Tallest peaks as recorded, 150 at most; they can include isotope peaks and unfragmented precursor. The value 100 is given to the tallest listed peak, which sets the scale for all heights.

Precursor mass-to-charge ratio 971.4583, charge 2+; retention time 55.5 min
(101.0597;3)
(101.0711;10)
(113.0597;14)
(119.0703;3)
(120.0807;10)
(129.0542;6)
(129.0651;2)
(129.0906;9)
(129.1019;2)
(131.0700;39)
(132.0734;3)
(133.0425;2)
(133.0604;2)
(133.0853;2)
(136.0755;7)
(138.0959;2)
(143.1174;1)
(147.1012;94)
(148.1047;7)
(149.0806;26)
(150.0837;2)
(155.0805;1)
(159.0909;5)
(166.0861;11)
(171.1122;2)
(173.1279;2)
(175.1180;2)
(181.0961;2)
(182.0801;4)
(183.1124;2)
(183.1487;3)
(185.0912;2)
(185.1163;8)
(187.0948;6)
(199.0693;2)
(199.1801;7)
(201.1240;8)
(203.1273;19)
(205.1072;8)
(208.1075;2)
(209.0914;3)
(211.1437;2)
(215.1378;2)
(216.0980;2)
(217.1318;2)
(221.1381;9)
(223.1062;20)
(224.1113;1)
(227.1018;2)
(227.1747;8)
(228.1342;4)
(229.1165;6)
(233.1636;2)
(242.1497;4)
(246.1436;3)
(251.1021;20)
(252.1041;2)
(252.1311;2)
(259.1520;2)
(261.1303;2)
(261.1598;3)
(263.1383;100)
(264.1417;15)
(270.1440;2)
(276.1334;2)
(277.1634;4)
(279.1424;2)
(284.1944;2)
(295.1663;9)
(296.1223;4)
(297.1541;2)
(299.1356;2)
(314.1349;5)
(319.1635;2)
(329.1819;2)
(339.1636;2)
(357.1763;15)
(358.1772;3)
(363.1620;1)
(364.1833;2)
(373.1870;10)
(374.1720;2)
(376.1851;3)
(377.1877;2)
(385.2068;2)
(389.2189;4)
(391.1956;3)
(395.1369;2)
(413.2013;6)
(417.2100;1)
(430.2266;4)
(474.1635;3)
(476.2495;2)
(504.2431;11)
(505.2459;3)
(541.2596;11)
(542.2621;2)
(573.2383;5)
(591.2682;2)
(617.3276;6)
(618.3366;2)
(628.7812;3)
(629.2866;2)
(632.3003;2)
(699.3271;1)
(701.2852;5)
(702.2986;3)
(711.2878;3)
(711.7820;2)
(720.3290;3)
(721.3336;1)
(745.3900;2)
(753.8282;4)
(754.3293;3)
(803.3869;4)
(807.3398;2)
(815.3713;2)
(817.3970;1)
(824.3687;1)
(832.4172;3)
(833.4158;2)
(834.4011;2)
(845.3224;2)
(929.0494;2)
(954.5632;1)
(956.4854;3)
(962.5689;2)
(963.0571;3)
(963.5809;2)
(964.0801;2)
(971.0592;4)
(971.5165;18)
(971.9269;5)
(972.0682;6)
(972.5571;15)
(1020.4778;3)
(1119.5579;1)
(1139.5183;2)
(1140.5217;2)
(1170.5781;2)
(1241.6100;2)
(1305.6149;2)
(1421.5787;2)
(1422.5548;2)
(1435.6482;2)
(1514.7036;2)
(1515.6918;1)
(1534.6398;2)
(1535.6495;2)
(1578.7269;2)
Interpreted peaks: 101.0711 [Q immonium], 120.0807 [F immonium], 133.0425 [C(cam) immonium], 166.0861 [y1], 201.1240 [a2], 229.1165 [b2], 263.1383 [y2], 264.1417 [y2 M+1], 296.1223 [internal PSE-H2O], 314.1349 [internal PSE], 329.1819 [a3], 339.1636 [b3-H2O], 357.1763 [b3], 358.1772 [b3 M+1], 363.1620 [internal QSF], 373.1870 [y3-H2O], 374.1720 [y3-NH3], 389.2189 [internal LQF], 391.1956 [y3], 395.1369 [internal SFC(cam)], 413.2013 [internal PSEV], 474.1635 [internal C(cam)PSE], 476.2495 [a4], 504.2431 [b4], 505.2459 [b4 M+1], 541.2596 [internal PSEVQ], 542.2621 [internal PSEVQ M+1], 617.3276 [b5], 618.3366 [b5 M+1], 745.3900 [b6], 803.3869 [y7], 832.4172 [b7], 833.4158 [b7 M+1], 1139.5183 [b9], 1140.5217 [b9 M+1]
Suggested sequence: DLQFLQSFC(cam)PSEVQPF [99%]
Monoisotopic mass: 1940.8979 Da | Error: +2.2 ppm | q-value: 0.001 | Source protein: RB1-inducible coiled-coil protein 1 (RB1CC1, Q8TDY2) | Organism: Homo sapiens | Specificity: one end was not made by the enzyme | Residues whose order the peaks leave open: D1-L2, F8-C9, P10-V13

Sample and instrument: Biological source: Homo sapiens. Conditions of this sample: strain: HEK293T; material: cell lysate; extract: anti-FLAG immunoprecipitate, 3×FLAG peptide eluate; time: 48 h after transfection. Enzyme used for proteolysis: trypsin. Run on Q Exactive HF, fragmented with HCD.